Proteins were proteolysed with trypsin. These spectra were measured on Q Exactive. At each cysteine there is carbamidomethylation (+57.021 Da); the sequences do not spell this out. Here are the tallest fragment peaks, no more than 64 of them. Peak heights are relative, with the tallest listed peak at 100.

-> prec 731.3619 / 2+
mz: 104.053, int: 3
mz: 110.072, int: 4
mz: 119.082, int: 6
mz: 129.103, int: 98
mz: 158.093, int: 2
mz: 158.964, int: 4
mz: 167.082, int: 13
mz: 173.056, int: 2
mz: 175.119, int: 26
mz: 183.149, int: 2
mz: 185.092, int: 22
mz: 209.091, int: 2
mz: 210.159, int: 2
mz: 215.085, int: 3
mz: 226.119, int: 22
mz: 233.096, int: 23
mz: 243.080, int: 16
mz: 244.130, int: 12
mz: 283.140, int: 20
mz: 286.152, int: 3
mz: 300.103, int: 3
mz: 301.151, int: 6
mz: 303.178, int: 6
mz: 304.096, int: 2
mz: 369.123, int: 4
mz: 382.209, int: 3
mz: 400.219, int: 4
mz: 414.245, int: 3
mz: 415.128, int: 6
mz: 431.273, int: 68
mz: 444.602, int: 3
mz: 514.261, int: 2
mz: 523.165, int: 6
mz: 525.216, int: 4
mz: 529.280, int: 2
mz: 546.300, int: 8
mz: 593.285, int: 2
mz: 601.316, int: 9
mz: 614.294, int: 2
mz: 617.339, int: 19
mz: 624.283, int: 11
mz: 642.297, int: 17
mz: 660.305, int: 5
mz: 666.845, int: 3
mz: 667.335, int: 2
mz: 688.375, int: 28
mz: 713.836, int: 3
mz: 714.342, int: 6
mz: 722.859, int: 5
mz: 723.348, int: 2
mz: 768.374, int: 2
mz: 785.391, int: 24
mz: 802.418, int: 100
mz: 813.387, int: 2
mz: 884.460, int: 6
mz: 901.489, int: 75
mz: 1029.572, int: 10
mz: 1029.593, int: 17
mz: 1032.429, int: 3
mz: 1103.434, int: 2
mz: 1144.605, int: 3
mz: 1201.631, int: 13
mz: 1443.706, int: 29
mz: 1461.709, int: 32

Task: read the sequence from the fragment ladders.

A neutral mass of 1460.709 Da follows from the precursor at m/z 731.3619 with charge 2+.

y fragments, read from the C-terminus, starting with one water and one proton (19.018):
y1 175.119: +156.101 = R
y2 303.178: +128.059 = Q
y3 431.273: +128.095 = K
y4 546.300: +115.027 = D
y5 617.339: +71.039 = A
y6 688.375: +71.036 = A
y7 802.418: +114.043 = N
y8 901.489: +99.071 = V
y9 1029.572: +128.083 = K
y10 1144.605: +115.033 = D
y11 1201.631: +57.026 = G
Difference between MH+ and the last y ion: 260.09 = a gap, perhaps E + M

Combined: [gap 260.09]GDKVNAADKQR. These steps give only the mass of each gap.

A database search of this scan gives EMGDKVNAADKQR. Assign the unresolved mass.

EM accounts for the 260.09 gap (calc. 260.083).
Peptide mass: 1460.704 Da (calculated).

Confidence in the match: firm
Fragment assignments:
175.119  y1
303.178  y2
431.273  y3
546.300  y4
617.339  y5
688.375  y6
802.418  y7
901.489  y8
1029.572  y9
1144.605  y10
1201.631  y11
601.316  y11²⁺
666.845  y12²⁺
660.305  b6
158.093  y1-NH3
286.152  y2-NH3
414.245  y3-NH3
529.280  y4-NH3
785.391  y7-NH3
884.460  y8-NH3
243.080  b2-H2O
300.103  b3-H2O
415.128  b4-H2O
642.297  b6-H2O
233.096  a2
1461.709  p
173.056  GD internal
244.130  DK internal
301.151  GDK internal
304.096  MGD internal
400.219  GDKV internal
104.053  immonium M